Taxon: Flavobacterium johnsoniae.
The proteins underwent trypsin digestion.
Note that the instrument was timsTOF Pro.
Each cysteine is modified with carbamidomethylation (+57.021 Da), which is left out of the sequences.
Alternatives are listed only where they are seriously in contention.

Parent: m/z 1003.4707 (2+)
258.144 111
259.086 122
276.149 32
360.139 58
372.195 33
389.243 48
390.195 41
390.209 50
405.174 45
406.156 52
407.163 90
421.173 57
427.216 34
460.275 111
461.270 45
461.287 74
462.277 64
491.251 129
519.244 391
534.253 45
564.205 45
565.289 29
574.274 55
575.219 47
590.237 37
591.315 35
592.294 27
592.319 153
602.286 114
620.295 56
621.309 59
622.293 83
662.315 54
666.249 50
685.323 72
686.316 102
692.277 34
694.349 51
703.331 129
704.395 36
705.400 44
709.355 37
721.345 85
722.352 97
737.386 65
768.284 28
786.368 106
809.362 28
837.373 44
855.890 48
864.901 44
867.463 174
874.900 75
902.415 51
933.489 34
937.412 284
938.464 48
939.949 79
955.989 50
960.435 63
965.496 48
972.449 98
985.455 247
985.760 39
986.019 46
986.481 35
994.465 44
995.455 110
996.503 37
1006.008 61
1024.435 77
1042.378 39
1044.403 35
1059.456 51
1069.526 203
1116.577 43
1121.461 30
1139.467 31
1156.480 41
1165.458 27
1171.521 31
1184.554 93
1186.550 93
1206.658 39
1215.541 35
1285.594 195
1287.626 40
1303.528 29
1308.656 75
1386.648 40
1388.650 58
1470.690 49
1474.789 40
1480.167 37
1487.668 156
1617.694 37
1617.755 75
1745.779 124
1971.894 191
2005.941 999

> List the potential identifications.
LFEETTTDSDYLMAIEK (prob. 0.99)

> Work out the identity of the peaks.
2005.941 = p, 519.244 = b4, 937.412 = b8, 1069.526 = y9, 1285.594 = y11, 867.463 = y7, 1487.668 = y13, 491.251 = a4, 703.331 = b6-18, 1745.779 = y15, 602.286 = b5-18, 258.144 = y2-18, 460.275 = y4, 1184.554 = y10, 721.345 = b6, 1024.435 = b9, 685.323 = y12-17^2, 360.139 = EET internal, 620.295 = b5, 390.209 = b3, 1470.690 = y13-17, 389.243 = y3, 994.465 = p-18^2, 1386.648 = y12, 1617.694 = b14, 704.395 = y6, 591.315 = y5, 372.195 = b3-18, 1139.467 = b10, 1121.461 = b10-18, 592.294 = a5

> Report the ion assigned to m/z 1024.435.
What appears at m/z 1024.435 is b9, namely the first 9 residues (LFEETTTDS), charge 1+.

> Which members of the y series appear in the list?
y3, y4, y5, y6, y7, y9, y10, y11, y12, y13 and y15.